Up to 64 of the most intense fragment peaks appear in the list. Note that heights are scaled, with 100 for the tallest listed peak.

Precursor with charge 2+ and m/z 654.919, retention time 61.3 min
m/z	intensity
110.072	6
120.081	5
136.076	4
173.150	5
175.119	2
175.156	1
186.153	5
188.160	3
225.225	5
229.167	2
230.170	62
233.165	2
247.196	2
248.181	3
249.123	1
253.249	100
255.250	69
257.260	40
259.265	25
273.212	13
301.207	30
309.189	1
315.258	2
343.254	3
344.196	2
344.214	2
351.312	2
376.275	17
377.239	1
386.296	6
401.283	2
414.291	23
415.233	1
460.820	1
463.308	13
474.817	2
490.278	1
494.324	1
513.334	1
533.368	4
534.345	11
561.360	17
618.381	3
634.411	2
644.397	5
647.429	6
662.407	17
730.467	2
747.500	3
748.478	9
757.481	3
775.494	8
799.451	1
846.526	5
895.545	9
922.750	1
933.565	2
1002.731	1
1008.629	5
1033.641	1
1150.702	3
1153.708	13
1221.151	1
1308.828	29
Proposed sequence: (tmt)-ALFTLASK(tmt) [confident]
Calculated monoisotopic mass: 1307.8219 Da; Share of listed intensity explained: 49%; Bonds covered: 7 of 7; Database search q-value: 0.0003; From protein: AAA+ ATPase domain-containing protein (KIW84_070795, A0A9D4VH48); Protein positions: 634-641; Precursor neutral mass: 1307.823 Da
Identified fragments:
376.275 y1
463.308 y2
534.345 y3
647.429 y4
748.478 y5
895.545 y6
1008.629 y7
301.207 b1
414.291 b2
561.360 b3
662.407 b4
775.494 b5
846.526 b6
933.565 b7
730.467 y5-H2O
644.397 b4-H2O
757.481 b5-H2O
273.212 a1
386.296 a2
533.368 a3
634.411 a4
747.500 a5
1308.828 parent
120.081 Imm-F
230.170 cleaved tag

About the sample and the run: Sample origin: Lathyrus oleraceus subsp. oleraceus. Sample conditions: material: seed protein isolate. The proteins were cleaved with trypsin. These spectra were measured on Q Exactive.